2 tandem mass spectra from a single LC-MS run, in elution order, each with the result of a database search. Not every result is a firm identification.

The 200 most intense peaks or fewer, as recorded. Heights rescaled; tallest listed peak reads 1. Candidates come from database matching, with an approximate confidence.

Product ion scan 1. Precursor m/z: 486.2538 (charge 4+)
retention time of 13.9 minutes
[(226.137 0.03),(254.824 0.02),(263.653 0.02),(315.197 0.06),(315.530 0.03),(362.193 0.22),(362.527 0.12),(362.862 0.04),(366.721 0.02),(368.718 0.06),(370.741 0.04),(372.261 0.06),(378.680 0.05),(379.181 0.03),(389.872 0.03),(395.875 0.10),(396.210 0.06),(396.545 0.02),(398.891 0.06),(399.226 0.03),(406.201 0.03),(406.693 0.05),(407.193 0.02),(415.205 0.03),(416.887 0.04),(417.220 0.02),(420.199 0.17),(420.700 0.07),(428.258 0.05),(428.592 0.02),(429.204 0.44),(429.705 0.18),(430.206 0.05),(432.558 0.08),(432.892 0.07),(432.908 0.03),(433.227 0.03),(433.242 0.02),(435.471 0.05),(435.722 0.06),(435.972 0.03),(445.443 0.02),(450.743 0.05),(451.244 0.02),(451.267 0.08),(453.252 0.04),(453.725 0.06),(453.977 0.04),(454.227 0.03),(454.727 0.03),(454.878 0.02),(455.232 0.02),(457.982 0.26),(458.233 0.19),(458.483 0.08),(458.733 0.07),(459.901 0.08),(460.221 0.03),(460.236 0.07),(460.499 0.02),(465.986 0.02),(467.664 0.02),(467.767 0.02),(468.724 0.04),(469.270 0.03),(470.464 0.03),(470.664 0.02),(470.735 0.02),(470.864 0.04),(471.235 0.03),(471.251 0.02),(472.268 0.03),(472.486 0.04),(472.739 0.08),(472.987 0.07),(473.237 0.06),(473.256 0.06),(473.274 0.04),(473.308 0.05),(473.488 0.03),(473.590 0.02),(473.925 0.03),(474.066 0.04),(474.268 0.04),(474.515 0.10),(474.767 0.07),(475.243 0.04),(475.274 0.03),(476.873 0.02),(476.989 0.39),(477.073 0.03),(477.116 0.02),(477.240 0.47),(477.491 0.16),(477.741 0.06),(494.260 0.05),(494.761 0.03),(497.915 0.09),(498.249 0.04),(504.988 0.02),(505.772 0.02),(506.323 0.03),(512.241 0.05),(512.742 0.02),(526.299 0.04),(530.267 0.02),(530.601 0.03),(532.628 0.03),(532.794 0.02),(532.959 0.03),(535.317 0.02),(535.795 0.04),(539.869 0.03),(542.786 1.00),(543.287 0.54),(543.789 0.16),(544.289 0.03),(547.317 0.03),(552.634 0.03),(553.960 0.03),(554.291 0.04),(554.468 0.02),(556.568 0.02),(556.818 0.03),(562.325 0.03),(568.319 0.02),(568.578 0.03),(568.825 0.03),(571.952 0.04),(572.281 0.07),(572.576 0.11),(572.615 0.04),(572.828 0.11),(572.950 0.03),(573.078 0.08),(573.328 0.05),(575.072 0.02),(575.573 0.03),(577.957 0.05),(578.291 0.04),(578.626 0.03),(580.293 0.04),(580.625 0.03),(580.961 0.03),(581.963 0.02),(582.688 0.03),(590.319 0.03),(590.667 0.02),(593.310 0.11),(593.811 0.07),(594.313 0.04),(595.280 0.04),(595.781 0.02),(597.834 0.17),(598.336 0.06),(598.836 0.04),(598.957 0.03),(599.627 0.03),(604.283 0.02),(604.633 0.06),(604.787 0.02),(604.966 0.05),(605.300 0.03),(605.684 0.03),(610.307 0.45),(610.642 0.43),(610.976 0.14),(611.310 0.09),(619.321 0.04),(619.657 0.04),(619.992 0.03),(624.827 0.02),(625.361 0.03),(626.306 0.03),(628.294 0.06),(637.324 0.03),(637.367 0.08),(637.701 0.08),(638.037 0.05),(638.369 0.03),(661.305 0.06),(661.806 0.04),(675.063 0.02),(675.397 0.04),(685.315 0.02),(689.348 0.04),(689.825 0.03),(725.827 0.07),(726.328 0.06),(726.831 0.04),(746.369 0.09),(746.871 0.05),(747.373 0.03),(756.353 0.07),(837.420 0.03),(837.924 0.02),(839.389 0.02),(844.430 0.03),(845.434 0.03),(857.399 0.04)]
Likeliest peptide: no peptide assigned

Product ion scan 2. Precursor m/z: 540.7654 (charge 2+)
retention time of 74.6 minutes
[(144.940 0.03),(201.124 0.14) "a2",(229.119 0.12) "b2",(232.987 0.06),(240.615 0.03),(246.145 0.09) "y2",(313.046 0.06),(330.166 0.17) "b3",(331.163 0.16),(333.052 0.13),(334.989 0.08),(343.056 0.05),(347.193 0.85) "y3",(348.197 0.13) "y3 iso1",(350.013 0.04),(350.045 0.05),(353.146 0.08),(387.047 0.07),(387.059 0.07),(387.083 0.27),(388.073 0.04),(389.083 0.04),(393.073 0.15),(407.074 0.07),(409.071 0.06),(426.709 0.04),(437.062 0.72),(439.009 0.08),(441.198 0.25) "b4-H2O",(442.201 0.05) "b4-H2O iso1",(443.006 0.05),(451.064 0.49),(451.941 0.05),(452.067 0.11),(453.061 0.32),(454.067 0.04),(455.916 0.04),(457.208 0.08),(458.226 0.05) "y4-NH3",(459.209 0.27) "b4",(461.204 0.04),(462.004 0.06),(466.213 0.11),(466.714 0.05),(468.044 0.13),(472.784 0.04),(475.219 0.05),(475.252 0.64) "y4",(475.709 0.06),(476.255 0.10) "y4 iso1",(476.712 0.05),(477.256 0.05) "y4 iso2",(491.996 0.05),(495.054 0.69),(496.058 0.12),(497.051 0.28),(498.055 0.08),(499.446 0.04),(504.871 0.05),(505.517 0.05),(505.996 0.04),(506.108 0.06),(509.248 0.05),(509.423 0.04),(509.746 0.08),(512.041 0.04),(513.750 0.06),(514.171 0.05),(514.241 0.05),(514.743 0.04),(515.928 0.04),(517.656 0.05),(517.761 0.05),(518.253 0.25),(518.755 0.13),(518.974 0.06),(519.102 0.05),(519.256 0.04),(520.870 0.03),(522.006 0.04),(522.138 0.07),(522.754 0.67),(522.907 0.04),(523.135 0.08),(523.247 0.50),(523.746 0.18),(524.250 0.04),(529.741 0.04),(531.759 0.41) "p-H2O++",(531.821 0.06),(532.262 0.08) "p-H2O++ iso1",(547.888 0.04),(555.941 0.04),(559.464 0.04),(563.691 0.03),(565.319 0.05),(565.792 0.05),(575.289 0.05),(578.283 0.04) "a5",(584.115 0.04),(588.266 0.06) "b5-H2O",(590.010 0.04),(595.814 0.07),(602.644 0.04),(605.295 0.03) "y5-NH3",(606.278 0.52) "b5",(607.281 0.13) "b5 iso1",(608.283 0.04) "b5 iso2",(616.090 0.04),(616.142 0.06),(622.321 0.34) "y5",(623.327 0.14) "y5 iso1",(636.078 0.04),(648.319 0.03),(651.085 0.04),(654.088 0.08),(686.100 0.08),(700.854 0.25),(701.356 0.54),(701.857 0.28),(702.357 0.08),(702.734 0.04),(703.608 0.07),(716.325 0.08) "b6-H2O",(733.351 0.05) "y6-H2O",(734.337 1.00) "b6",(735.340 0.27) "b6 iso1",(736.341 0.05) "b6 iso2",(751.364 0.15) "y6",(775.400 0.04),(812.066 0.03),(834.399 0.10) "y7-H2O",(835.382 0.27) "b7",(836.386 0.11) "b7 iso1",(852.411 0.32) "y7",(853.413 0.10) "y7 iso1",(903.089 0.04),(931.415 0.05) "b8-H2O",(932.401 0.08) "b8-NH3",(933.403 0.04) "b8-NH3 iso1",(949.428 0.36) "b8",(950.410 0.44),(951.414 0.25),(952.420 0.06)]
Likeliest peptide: DLTEFQTNL
Probability correct: 98%
Molecular formula: C47H73N11O18
Mass error: +2.5 ppm
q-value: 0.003
Order not shown by the fragments: D1-L2

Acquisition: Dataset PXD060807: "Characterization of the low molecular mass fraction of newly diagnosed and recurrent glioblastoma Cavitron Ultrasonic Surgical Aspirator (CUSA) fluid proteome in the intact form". The sample derives from Homo sapiens. The sample: material: CUSA fluid from tumor core; clinical group: newly diagnosed glioblastoma; extract: <10 kDa filtrate, intact peptides (FASP); pooling: pooled across patients. Digestion: none; peptides measured without protease treatment. Data acquired on LTQ Orbitrap Elite.